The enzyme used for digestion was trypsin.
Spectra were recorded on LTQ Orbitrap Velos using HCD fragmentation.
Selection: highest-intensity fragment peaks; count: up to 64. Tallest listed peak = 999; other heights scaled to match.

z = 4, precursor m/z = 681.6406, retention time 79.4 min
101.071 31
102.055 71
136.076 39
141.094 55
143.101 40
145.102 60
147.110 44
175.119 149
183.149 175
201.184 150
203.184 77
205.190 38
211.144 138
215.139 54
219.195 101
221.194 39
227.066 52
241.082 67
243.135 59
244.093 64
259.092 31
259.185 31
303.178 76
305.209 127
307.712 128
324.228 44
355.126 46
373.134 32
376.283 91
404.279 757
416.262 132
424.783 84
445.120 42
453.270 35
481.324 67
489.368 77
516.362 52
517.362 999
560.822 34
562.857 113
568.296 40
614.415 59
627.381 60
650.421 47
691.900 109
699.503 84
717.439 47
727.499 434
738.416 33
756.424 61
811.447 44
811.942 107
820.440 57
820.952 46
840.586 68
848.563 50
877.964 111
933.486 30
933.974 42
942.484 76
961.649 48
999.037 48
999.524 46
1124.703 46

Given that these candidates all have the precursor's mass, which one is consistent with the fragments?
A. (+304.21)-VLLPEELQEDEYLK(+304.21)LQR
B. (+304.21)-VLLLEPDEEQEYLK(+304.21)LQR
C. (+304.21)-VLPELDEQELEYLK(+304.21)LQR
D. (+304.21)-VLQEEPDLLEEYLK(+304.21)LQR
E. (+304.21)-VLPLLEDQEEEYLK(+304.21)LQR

E
Matched ions (b and y): 14 for A, 14 for B, 13 for C, 13 for D and 21 for E.

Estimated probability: 99%
Peak assignments: 175.119 y1, 303.178 y2, 416.262 y3, 848.563 y4, 424.783 y4^2, 961.649 y5, 481.324 y5^2, 1124.703 y6, 562.857 y6^2, 627.381 y7^2, 691.900 y8^2, 756.424 y9^2, 820.440 y10^2, 877.964 y11^2, 942.484 y12^2, 999.037 y13^2, 404.279 b1, 517.362 b2, 614.415 b3, 727.499 b4, 840.586 b5, 811.447 y10-18^2, 811.942 y10-17^2, 933.486 y12-18^2, 933.974 y12-17^2, 376.283 a1, 489.368 a2, 699.503 a4, 183.149 internal LP-28, 211.144 internal LP, 215.139 internal LE-28, 241.082 internal EE-18, 243.135 internal LE, 244.093 internal DQ, 259.092 internal EE, 324.228 internal LPL, 355.126 internal EDQ-18, 373.134 internal EDQ, 453.270 internal PLLE, 568.296 internal PLLED, 101.071 imm Q, 102.055 imm E, 136.076 imm Y, 305.209 tag ion, 820.952 y10^2 iso1, 999.524 y13^2 iso1